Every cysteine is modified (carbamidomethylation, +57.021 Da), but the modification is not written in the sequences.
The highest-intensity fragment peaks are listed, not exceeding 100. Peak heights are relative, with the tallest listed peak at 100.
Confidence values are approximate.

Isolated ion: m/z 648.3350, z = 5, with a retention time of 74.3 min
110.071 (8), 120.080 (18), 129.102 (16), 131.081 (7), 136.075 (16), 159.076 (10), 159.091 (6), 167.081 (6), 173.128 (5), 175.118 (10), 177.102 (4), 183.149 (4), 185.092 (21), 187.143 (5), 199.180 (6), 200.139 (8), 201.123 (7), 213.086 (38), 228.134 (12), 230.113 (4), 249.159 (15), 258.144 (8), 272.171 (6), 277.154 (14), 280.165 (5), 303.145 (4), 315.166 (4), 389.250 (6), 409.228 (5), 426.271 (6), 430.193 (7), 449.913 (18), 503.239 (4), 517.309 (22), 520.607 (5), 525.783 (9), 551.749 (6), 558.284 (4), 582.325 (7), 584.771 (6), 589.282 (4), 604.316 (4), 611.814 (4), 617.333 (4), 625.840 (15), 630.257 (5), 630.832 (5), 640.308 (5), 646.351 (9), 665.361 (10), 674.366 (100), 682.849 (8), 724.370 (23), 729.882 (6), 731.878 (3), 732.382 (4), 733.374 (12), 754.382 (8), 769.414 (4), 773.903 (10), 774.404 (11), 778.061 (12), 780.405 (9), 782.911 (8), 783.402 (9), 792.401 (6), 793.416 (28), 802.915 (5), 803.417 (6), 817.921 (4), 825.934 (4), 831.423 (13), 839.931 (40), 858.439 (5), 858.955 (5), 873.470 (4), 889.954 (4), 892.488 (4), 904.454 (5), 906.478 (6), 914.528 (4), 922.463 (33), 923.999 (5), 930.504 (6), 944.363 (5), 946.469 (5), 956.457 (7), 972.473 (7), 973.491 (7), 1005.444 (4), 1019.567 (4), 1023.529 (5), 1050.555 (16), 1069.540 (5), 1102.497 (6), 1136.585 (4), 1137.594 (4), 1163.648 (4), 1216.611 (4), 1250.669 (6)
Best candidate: INSDIWKDLHAATVNPDPSLKEFEGATLR (99%)
Elemental formula: C144H225N39O46; Precursor error: -2.5 ppm; Cleavages seen: 20 of 28; Protein match: Amyloid beta precursor protein binding family B member 2 (APBB2, Q92870); Position in protein: 362-390; Residues whose order the peaks leave open: I1-N2, I5-D8, L9-H10, G25-A26, T27-L28
Peak assignments: 110.071 = Imm-H, 120.080 = Imm-F, 159.091 = Imm-W, 167.081 = internal PS-18, 173.128 = internal TV-28, 175.118 = y1, 185.092 = internal PS, 200.139 = a2, 201.123 = internal TV, 213.086 = internal PD, 228.134 = b2, 230.113 = internal GAT, 258.144 = internal KE, 315.166 = b3, 389.250 = y3, 426.271 = internal PSLK, 430.193 = b4, 449.913 = y12^3, 517.309 = y5, 520.607 = y14^3, 525.783 = y9^2, 582.325 = y10^2, 611.814 = b10^2, 617.333 = y11-17^2, 625.840 = y11^2, 646.351 = y6, 665.361 = y12-18^2, 674.366 = y12^2, 682.849 = b12^2, 724.370 = b13-18^2, 731.878 = y13^2, 732.382 = y13^2 M+1, 733.374 = b13^2, 773.903 = b14-18^2, 774.404 = b14-18^2 M+1, 780.405 = y14^2, 782.911 = b14^2, 793.416 = y7, 831.423 = b15-17^2, 839.931 = b15^2, 904.454 = y8-18, 922.463 = y8, 972.473 = b8, 1050.555 = y9, 1163.648 = y10, 1250.669 = y11

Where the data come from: Organism of origin: Homo sapiens. Sample details: strain: U2OS; material: cells; genotype: overexpression of TMEM55B-GFP; extract: GFP immunoprecipitation, gel bands. The peptides result from digestion with trypsin. Fragmentation: HCD; instrument: Orbitrap Fusion Lumos.